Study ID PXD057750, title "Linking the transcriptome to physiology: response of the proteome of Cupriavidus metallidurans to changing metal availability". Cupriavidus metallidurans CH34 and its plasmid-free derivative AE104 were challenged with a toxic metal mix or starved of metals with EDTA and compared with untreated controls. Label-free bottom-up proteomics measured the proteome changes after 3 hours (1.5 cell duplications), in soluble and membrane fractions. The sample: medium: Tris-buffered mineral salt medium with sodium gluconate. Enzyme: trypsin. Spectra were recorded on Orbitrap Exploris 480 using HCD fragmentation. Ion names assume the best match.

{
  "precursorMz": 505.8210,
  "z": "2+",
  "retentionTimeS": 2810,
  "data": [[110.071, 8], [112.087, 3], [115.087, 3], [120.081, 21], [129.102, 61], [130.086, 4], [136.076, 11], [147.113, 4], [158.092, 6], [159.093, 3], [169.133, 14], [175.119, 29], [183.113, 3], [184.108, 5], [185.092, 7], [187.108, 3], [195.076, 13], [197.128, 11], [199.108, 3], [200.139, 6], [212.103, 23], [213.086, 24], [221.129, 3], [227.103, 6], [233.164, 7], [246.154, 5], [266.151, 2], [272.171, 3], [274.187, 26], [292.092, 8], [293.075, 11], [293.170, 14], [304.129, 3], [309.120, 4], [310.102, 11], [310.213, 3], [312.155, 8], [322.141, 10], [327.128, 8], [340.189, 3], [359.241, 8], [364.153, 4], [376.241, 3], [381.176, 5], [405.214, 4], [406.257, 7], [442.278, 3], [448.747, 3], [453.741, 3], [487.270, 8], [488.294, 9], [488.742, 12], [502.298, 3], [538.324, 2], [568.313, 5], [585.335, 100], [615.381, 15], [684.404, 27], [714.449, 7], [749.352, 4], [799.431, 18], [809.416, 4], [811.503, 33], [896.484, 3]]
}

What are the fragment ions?
175.119 = y(1); 274.187 = y(2); 502.298 = y(4); 615.381 = y(5); 714.449 = y(6); 811.503 = y(7); 406.257 = y(7)^2+; 200.139 = b(2); 158.092 = y(1)-NH3; 183.113 = b(2)-NH3; 112.087 = imm(R-NH3)

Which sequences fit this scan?
- AKPVLLDVR (confidence 0.99)
Apparently also in the isolation window: NPDVPELAR [z=2] - 212.103 = b(2); 246.154 = y(2); 327.128 = b(3); 359.241 = y(3); 585.335 = y(5); 684.404 = y(6); 799.431 = y(7); 896.484 = y(8)